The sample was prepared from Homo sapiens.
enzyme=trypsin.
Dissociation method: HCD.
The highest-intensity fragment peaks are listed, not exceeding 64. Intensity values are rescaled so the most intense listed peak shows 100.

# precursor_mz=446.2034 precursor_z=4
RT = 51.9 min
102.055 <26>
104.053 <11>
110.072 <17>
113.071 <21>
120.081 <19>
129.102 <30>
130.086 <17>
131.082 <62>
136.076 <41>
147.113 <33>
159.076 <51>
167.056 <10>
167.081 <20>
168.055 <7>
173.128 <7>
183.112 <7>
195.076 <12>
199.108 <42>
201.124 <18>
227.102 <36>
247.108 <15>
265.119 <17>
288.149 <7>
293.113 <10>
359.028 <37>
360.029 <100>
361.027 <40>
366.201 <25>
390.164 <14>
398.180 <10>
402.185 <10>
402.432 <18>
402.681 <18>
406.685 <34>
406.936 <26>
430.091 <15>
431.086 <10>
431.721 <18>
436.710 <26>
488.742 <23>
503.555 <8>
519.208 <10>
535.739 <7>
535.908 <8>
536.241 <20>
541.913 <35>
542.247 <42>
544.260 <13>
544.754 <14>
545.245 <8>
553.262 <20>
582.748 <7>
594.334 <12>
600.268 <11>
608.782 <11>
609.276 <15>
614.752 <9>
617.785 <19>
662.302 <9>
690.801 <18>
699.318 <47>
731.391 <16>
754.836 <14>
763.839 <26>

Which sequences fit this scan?
ASPEYEENMHRYQK - firm, 99%

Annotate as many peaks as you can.
m/z 102.055: immonium E
m/z 104.053: immonium M
m/z 110.072: immonium H
m/z 129.102: y1-H2O
m/z 130.086: y1-NH3
m/z 131.082: a2
m/z 136.076: immonium Y
m/z 147.113: y1
m/z 159.076: b2
m/z 199.108: internal PE-CO
m/z 227.102: internal PE
m/z 265.119: internal EY-CO
m/z 288.149: y6^3
m/z 293.113: internal EY
m/z 366.201: y5^2
m/z 390.164: internal PEY
m/z 406.685: y12^4
m/z 406.936: y12^4 isotope
m/z 431.721: y6^2
m/z 488.742: y7^2
m/z 519.208: internal PEYE
m/z 541.913: y12^3
m/z 542.247: y12^3 isotope
m/z 544.260: y8-H2O^2
m/z 544.754: y8-NH3^2
m/z 553.262: y8^2
m/z 594.334: y4
m/z 608.782: y9-H2O^2
m/z 609.276: y9-NH3^2
m/z 617.785: y9^2
m/z 690.801: y10-NH3^2
m/z 699.318: y10^2
m/z 731.391: y5
m/z 754.836: y11-H2O^2
m/z 763.839: y11^2